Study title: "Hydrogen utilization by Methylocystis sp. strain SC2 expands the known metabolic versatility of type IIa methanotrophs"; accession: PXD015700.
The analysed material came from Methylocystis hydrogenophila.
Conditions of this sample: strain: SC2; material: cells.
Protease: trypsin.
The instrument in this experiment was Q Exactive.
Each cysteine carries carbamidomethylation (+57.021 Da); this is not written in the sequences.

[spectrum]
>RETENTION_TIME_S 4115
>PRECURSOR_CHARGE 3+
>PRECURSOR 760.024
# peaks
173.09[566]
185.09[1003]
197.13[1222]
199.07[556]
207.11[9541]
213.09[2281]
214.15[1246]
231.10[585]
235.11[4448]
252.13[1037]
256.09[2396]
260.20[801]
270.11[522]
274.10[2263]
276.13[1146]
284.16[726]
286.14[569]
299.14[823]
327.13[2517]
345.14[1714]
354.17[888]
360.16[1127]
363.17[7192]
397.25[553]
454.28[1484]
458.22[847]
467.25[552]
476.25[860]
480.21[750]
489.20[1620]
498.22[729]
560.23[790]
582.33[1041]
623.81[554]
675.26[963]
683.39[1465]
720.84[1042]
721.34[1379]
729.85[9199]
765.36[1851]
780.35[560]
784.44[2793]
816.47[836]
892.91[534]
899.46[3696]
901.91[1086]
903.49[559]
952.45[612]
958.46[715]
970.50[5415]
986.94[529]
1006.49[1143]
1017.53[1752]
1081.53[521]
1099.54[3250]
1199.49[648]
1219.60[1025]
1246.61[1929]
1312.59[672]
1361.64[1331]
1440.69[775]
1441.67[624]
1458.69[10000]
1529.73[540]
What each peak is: int TA (173.09), int PD-CO (185.09), a2 (207.11), int PD (213.09), b2 (235.11), int GDT-H2O (256.09), y2 (260.20), int GDT (274.10), int FQ (276.13), int IGD (286.14), int GDTA (345.14), int PDF (360.16), b3 (363.17), y3 (397.25), y4 (454.28), b4 (476.25), int PDFE (489.20), int PDFEA (560.23), y5 (582.33), y11^2+ (623.81), int PDFEAD (675.26), y6 (683.39), y13-H2O^2+ (720.84), y13-H2O^2+ isotope (721.34), y13^2+ (729.85), y14^2+ (765.36), y7 (784.44), y17-H2O^2+ (892.91), y8 (899.46), y17^2+ (901.91), y18^2+ (958.46), y9 (970.50), y10-H2O (1081.53), y10 (1099.54), y11 (1246.61), y12 (1361.64), y13-H2O (1440.69), y13-NH3 (1441.67), y13 (1458.69), y14 (1529.73)
Call: SFQIGDTAPDFEADTTQGHIK
ID confidence: 99%
PTMs: none | Calculated mass: 2277.0550 Da | Intensity explained: 81% | Bond coverage: 16 of 20 | Precursor neutral mass: 2277.050 Da | Residues whose order the peaks leave open: S1-F2, G5-T7, I20-K21